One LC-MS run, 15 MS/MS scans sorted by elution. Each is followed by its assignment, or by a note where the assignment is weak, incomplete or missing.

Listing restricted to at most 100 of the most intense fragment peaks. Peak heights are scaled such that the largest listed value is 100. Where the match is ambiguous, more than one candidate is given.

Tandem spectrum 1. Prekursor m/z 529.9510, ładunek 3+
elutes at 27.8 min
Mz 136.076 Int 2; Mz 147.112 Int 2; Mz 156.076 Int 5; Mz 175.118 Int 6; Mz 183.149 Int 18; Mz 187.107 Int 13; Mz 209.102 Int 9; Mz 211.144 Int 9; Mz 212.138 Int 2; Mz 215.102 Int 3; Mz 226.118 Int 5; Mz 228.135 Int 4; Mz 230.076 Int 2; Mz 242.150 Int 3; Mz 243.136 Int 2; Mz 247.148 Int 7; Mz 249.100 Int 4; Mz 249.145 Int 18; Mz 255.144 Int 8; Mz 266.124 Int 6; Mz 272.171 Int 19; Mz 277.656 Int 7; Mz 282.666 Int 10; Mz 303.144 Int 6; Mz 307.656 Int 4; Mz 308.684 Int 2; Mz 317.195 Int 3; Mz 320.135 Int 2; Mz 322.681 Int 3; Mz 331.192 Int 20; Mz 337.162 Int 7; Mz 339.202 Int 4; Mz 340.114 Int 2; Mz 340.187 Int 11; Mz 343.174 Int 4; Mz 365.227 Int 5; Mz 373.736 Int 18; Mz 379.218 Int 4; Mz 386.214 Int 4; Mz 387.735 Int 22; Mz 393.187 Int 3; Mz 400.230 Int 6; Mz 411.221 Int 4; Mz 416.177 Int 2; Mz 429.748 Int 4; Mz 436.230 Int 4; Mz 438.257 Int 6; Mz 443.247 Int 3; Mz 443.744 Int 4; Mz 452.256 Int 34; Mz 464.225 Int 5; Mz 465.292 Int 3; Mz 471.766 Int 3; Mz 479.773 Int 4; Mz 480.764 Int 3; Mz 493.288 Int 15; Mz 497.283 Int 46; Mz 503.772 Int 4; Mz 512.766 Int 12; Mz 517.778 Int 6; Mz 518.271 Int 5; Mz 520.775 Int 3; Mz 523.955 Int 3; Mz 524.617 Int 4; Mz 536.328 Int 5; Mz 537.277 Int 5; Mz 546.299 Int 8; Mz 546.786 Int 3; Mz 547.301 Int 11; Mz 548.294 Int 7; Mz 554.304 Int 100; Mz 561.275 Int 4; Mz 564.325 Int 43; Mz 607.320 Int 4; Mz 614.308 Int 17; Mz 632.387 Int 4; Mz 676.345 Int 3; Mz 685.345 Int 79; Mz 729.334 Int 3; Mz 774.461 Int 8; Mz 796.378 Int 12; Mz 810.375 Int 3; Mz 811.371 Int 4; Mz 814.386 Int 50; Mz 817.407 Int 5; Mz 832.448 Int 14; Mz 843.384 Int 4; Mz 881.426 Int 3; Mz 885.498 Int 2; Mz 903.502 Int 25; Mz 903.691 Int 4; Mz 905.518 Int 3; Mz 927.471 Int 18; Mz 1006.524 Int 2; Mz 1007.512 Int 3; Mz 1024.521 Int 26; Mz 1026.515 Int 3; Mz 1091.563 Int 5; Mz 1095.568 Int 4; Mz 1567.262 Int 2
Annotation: 175.118 y1 +R, 272.171 y2 +P, 400.230 y3 +Q, 497.283 y4 +P, 249.145 y4²⁺, 554.304 y5 +G, 277.656 y5²⁺, 685.345 y6 +M, 343.174 y6²⁺, 814.386 y7 +E, 927.471 y8 +L, 1024.521 y9 +P, 512.766 y9²⁺, 1095.568 y10 +A, 493.288 b4, 247.148 b4²⁺, 564.325 b5 +A, 282.666 b5²⁺, 331.192 b6²⁺ +P, 774.461 b7 +L, 387.735 b7²⁺, 903.502 b8 +E, 452.256 b8²⁺, 517.778 b9²⁺ +M, 1091.563 b10 +G, 255.144 y2-NH3, 537.277 y5-NH3, 796.378 y7-H2O, 211.144 b2-NH3, 339.202 b3-NH3, 547.301 b5-NH3, 322.681 b6-NH3²⁺, 379.218 b7-NH3²⁺, 885.498 b8-H2O, 443.247 b8-H2O²⁺, 443.744 b8-NH3²⁺, 465.292 a4, 536.328 a5, 209.102 int(HA), 226.118 int(PQ), 228.135 int(VQ), 243.136 int(LE), 266.124 int(QH), 337.162 int(QHA), 340.187 int(PLE), 411.221 int(APLE), 436.230 int(VQHA)
Suggested sequence: KVQHAPLEMGPQPR (very strong)
Order not shown by the fragments: K1-H4

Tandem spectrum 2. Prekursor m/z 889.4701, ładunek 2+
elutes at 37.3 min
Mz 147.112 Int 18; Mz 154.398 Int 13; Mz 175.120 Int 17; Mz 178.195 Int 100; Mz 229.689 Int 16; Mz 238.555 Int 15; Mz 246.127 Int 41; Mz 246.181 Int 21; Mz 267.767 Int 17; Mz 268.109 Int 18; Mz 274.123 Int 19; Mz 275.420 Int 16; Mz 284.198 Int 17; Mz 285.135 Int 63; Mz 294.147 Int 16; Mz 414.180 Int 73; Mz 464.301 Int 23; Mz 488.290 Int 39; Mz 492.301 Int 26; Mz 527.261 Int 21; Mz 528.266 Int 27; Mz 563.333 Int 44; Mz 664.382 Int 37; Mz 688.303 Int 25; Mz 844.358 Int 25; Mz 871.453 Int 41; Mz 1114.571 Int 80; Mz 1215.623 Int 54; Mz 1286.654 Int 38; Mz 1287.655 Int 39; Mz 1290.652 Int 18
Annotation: 147.112 y1 +K, 246.181 y2 +V, 488.290 y4 +NQ, 1114.571 y9, 1215.623 y10 +T, 1286.654 y11 +A, 284.198 b3 +GII, 492.301 b5 +AH, 563.333 b6 +A, 664.382 b7 +T, 1290.652 b12, 464.301 a5, 1287.655 y11+i
Suggested sequence: GIIAHATPQC(cam)QINQVK (strong)
Order not shown by the fragments: G1-I3, A4-H5, P8-I12, N13-Q14

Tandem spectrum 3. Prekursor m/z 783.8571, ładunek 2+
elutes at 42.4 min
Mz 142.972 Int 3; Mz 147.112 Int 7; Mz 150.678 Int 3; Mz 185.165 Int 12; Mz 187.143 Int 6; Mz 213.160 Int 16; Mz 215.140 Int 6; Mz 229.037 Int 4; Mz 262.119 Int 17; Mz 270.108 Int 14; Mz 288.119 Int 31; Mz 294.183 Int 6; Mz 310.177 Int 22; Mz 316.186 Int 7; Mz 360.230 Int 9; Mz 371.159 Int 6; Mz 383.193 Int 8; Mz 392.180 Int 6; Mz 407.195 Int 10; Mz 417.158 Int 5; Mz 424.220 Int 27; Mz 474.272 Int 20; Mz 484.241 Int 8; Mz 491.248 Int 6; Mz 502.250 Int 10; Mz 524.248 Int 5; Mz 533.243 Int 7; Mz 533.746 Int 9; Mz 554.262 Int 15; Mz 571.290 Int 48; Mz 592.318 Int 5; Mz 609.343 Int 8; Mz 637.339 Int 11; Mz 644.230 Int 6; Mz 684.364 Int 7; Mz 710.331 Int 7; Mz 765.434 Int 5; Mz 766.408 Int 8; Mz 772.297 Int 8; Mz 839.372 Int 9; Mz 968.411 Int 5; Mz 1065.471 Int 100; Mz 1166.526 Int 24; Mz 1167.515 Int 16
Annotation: 147.112 y1 +K, 294.183 y2 +F, 710.331 y5 +C(cam)QQ, 839.372 y6 +E, 968.411 y7 +E, 1065.471 y8 +P, 533.243 y8²⁺, 1166.526 y9 +T, 288.119 b3 +ADT, 502.250 b5 +LT, 270.108 b3-H2O, 383.193 b4-H2O, 484.241 b5-H2O, 187.143 int(TL-CO), 215.140 int(TL), 316.186 int(TLT), 417.158 int(C(cam)QQ), 772.297 int(PEEC(cam)QQ), 533.746 y8²⁺+i
Suggested sequence: ADTLTPEEC(cam)QQFK (very strong)
Order not shown by the fragments: A1-T3, C9-Q11

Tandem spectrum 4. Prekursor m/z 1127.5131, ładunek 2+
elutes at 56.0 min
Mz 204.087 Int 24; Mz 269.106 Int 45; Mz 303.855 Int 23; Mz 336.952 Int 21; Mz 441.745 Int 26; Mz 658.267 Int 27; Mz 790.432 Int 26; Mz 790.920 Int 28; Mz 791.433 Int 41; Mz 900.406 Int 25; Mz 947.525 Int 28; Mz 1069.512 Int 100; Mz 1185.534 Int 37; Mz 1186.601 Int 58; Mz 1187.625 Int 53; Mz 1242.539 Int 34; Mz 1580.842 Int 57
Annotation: 1069.512 y11, 269.106 b2 +HM, 658.267 b6, 1185.534 b11, 1242.539 b12 +G
Suggested sequence: HMSSSQELLGDGPPGPSSPMSR (weak)

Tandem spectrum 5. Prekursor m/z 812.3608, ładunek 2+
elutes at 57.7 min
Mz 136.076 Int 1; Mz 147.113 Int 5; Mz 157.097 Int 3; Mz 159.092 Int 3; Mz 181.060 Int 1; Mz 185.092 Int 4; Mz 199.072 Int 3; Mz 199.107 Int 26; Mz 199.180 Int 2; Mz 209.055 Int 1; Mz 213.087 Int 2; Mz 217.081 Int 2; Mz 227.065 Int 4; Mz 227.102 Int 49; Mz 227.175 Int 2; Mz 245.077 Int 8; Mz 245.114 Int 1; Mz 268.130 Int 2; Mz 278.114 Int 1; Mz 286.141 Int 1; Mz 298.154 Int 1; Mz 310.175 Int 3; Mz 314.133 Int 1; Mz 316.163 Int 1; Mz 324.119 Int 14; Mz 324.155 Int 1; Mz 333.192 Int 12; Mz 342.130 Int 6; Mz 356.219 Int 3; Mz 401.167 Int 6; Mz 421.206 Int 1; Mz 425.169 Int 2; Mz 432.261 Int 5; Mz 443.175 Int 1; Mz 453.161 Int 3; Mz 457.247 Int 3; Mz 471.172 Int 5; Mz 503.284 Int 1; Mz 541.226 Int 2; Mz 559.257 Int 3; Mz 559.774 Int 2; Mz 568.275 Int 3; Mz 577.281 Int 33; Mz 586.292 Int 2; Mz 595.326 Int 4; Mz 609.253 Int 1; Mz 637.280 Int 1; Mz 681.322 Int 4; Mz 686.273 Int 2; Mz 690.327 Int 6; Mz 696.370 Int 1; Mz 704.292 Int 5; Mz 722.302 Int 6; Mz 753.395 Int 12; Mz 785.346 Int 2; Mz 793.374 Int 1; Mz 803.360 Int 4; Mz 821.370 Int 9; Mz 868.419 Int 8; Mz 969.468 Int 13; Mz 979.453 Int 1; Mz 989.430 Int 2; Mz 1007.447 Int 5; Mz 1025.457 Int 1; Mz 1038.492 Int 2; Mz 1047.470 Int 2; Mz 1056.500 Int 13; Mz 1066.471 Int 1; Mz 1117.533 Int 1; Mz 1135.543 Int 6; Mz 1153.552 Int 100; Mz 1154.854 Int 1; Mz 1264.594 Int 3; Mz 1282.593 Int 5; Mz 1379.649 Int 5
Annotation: 147.113 y1 +K, 333.192 y2 +W, 432.261 y3 +V, 595.326 y4 +Y, 696.370 y5 +T, 753.395 y6 +G, 868.419 y7 +D, 969.468 y8 +T, 1056.500 y9 +S, 1153.552 y10 +P, 577.281 y10²⁺, 1282.593 y11 +E, 1379.649 y12 +P, 690.327 y12²⁺, 245.077 b2 +ED, 342.130 b3 +P, 471.172 b4 +E, 316.163 y2-NH3, 1038.492 y9-H2O, 1135.543 y10-H2O, 568.275 y10-H2O²⁺, 1264.594 y11-H2O, 681.322 y12-H2O²⁺, 227.065 b2-H2O, 324.119 b3-H2O, 453.161 b4-H2O, 217.081 a2, 314.133 a3, 443.175 a4, 803.360 parent-H2O²⁺, 157.097 int(PS-CO), 185.092 int(PS), 199.107 int(PE-CO), 213.087 int(DP), 227.102 int(PE), 268.130 int(PST-H2O), 286.141 int(PST), 324.155 int(PEP), 401.167 int(PSTD), 421.206 int(GTYV), 136.076 immonium Y, 159.092 immonium W
Suggested sequence: EDPEPSTDGTYVWK (very strong)
Order not shown by the fragments: E1-D2

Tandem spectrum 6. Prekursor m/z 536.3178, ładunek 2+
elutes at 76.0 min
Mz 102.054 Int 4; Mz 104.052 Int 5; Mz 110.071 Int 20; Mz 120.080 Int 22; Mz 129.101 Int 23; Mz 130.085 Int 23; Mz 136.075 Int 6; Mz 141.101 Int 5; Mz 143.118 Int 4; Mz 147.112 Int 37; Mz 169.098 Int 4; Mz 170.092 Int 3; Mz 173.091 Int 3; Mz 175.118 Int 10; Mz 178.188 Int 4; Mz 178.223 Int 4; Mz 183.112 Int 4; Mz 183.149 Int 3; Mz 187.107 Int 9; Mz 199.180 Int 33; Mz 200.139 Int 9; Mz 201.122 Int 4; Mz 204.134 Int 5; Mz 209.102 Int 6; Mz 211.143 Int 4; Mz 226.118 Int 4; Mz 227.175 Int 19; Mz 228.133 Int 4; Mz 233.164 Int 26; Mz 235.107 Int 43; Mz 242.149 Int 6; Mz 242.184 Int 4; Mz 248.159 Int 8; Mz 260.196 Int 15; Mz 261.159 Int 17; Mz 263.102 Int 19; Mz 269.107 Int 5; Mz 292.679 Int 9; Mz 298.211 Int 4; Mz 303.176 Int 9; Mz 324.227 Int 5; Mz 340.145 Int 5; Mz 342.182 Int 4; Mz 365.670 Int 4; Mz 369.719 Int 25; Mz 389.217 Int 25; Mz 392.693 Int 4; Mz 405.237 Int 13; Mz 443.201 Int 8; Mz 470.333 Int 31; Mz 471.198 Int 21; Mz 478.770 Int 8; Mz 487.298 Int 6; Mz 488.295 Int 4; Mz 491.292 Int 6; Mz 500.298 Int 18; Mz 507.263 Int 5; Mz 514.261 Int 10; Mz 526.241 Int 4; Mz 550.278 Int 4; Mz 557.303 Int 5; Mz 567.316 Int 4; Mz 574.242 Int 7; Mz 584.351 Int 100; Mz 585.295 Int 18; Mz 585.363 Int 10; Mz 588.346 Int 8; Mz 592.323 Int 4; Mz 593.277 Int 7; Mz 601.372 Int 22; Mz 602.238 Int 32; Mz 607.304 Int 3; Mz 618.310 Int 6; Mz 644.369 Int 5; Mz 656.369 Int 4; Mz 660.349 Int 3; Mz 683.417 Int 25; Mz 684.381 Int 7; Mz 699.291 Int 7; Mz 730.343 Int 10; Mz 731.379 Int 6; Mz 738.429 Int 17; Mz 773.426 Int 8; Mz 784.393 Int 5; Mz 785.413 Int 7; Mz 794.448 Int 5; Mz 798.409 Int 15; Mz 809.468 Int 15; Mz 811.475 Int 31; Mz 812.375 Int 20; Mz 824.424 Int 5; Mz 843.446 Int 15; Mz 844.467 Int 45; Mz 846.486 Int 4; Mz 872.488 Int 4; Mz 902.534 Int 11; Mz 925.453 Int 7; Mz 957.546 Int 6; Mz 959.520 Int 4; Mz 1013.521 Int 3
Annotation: 175.118 y1 +R, 487.298 y5, 584.351 y6 +P, 292.679 y6²⁺, 683.417 y7 +V, 811.475 y8 +Q, 261.159 b2 +FL, 389.217 b3 +Q, 794.448 y8-NH3, 233.164 a2, 226.118 int(PGA), 120.080 immonium F
Suggested sequence: FLQVPGAALR (very strong)
Order not shown by the fragments: F1-L2, G6-L9
Another precursor seems to contribute: DFAHMPLLK/2 at m/z 536.28, with 147.112 y1, 260.196 y2, 263.102 b2, 470.333 y4, 471.198 b4, 601.372 y5, 602.238 b5, 699.291 b6, 738.429 y6, 809.468 y7, 812.375 b7, 925.453 b8

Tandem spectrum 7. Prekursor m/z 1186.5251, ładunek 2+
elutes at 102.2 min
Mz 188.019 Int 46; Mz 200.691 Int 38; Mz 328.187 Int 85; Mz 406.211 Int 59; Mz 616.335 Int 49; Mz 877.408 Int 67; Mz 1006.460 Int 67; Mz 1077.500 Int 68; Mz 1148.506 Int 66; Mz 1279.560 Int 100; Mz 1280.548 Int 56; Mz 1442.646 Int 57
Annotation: 406.211 y3 +C(cam)VK, 877.408 y8, 1006.460 y9 +E, 1077.500 y10 +A, 1148.506 y11 +A, 1279.560 y12 +M, 1442.646 y13 +Y, 328.187 b3 +LVD
Suggested sequence: LVDVEEMNYMAAEGEGEVC(cam)VK (strong)
Order not shown by the fragments: L1-D3, V4-N8, G14-V18, C19-K21

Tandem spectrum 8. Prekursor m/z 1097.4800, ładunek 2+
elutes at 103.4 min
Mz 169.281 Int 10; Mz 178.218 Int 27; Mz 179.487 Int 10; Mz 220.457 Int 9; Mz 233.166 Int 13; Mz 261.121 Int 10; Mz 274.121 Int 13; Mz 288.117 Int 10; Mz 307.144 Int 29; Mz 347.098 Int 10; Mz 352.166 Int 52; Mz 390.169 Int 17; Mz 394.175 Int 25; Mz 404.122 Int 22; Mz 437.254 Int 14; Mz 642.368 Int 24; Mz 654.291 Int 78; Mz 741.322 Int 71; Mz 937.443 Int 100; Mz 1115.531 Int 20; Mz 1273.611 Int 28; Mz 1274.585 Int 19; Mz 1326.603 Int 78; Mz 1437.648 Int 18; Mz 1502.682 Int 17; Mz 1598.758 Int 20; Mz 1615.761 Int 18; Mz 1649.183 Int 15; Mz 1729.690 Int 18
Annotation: 307.144 y2 +C(cam)K, 394.175 y3 +S, 654.291 y5 +PY, 741.322 y6 +S, 937.443 y8 +PV, 1326.603 y11 +PYE, 352.166 b3 +GFF, 261.121 int(PY), 274.121 int(IC(cam)), 404.122 int(C(cam)DQ)
Suggested sequence: GFFIC(cam)DQPYEPVSPYSC(cam)K (strong)
Order not shown by the fragments: G1-F3, I4-Q7, P8-E10, P11-V12, P14-Y15, C17-K18

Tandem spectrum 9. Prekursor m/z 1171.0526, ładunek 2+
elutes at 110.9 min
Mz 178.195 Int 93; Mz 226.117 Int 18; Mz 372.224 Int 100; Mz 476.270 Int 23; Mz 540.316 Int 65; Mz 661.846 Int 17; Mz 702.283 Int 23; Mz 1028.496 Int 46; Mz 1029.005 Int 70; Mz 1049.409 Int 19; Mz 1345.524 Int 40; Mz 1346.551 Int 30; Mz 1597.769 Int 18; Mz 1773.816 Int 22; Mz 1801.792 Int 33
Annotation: 372.224 y4, 540.316 y6 +PA, 702.283 b5, 1345.524 b10, 1801.792 b14, 226.117 int(APG)
Suggested sequence: WREDDC(cam)WPAEPLFVPAPGAK (weak)

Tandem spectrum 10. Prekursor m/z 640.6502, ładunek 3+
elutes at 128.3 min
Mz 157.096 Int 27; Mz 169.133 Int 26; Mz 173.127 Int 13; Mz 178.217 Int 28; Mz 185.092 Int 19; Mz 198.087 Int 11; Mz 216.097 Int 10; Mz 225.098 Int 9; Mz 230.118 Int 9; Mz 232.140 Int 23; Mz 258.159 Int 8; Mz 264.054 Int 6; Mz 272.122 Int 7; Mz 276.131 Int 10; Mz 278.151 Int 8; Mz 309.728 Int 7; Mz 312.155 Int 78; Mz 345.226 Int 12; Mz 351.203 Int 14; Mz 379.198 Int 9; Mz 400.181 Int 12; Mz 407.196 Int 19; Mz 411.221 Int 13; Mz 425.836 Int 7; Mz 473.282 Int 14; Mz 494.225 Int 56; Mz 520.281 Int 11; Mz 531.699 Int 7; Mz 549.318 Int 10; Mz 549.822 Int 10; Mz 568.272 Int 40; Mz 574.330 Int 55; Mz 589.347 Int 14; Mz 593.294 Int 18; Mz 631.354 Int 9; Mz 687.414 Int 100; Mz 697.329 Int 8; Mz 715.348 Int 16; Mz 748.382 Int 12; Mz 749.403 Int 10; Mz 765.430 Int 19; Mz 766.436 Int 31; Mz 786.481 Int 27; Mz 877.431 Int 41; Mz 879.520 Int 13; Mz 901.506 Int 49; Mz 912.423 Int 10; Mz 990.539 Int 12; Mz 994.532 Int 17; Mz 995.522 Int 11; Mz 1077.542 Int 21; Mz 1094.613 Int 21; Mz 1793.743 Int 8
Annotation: 407.196 y3 +MEK, 520.281 y4 +I, 748.382 y6 +DL, 877.431 y7 +E, 1077.542 y9 +SL, 225.098 b2 +SH, 568.272 b5 +TLE, 715.348 b6 +F, 697.329 b6-H2O, 912.423 b8-H2O
Suggested sequence: SHTLEFQSLEDLIMEK (very strong)
Order not shown by the fragments: S1-H2, T3-E5, S8-L9, D11-L12, M14-K16

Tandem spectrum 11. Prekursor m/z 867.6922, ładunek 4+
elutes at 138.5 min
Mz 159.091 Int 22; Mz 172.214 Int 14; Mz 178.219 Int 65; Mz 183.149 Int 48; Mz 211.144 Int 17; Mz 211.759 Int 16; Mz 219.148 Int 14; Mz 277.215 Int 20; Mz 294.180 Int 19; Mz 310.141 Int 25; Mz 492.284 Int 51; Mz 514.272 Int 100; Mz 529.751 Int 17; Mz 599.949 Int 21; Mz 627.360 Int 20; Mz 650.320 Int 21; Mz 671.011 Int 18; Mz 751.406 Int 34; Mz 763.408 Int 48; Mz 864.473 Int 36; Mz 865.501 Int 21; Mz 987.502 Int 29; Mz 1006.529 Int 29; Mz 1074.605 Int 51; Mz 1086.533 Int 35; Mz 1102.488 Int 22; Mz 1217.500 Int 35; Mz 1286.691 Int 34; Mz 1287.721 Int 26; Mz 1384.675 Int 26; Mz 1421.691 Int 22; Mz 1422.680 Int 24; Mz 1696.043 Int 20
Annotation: 514.272 y5, 627.360 y6 +L, 1006.529 y9 +EHL, 1384.675 y12 +NTY, 987.502 y18²⁺, 650.320 b6, 763.408 b7 +I
Suggested sequence: GHELVNIYC(cam)PIVVSNAGLFNTYEHLLPGNAR (weak)

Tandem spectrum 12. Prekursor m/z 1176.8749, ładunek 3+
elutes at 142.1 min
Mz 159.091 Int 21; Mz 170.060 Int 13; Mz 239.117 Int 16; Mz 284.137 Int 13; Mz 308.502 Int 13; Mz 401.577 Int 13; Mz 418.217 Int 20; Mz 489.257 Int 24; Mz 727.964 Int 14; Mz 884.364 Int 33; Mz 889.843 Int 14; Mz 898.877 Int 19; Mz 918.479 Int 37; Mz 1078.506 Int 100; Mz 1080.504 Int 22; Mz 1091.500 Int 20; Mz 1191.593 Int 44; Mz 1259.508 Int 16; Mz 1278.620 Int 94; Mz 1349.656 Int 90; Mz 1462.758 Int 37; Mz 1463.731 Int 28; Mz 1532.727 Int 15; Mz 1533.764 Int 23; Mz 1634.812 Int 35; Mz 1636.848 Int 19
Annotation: 418.217 y3 +WGR, 489.257 y4 +A, 918.479 y9, 1078.506 y10 +C(cam), 1191.593 y11 +I, 1278.620 y12 +S, 1349.656 y13 +A, 1462.758 y14 +L, 1533.764 y15 +A, 1634.812 y16 +T, 284.137 b2 +WP, 1259.508 b11, 1532.727 y30-H2O²⁺, 889.843 b16-NH3²⁺, 159.091 immonium W
Suggested sequence: WPYGSDGC(cam)QAHGFQGFVTALASIC(cam)SSAAIAWGR (strong)
Order not shown by the fragments: W1-P2, Y3-H11, G12-V17, S25-I29, W31-R33

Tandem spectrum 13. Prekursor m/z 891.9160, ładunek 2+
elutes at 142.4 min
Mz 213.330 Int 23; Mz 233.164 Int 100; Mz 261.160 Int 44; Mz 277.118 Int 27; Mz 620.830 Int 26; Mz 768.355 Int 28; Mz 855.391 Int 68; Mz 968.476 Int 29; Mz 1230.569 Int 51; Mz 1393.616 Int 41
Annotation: 768.355 y6, 855.391 y7 +S, 968.476 y8 +L, 1230.569 y10 +DF, 1393.616 y11 +Y, 261.160 b2 +IF, 233.164 a2, 277.118 int(FE)
Suggested sequence: IFEYDFLSVEDMFK (strong)
Order not shown by the fragments: I1-F2, D5-F6, V9-K14

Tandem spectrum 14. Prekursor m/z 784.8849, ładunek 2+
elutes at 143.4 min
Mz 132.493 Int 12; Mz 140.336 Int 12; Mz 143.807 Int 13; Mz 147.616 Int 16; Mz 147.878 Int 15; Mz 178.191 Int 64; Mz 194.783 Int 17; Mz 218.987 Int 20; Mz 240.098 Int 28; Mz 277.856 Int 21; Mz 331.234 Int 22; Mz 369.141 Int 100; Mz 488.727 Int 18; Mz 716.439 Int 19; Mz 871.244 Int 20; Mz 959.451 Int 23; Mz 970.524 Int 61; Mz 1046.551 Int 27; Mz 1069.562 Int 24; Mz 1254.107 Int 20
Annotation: 331.234 y3 +LAK, 970.524 y8, 240.098 b2 +(pyro)-QQ, 369.141 b3 +E
Suggested sequence: (pyro)-QQEMVDTFLYLAK (strong)
Order not shown by the fragments: Q1-Q2, M4-V5, D6-Y10, L11-K13

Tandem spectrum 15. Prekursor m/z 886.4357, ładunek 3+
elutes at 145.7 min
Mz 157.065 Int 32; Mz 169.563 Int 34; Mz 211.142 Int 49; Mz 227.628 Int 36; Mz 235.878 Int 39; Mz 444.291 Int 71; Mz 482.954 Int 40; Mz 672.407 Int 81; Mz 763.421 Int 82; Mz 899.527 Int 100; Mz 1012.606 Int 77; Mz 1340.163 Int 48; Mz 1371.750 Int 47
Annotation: 444.291 y4, 672.407 y6 +ID, 899.527 y8 +NI, 1012.606 y9 +I, 211.142 int(PL)
Suggested sequence: EEGSEQAPLMSEDELINIIDGVLR (weak)

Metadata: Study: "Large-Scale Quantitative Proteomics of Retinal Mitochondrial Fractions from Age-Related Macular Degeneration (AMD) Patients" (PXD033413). Species: Homo sapiens. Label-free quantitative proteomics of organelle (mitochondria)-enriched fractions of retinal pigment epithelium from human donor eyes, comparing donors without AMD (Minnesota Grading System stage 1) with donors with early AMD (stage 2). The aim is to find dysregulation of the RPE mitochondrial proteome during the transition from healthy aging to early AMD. The sample: material: retinal pigment epithelium, organelle-enriched fraction; clinical group: no AMD (Minnesota Grading System stage 1). The protein sample was treated with trypsin for digestion. Acquisition instrument: Orbitrap Fusion Lumos.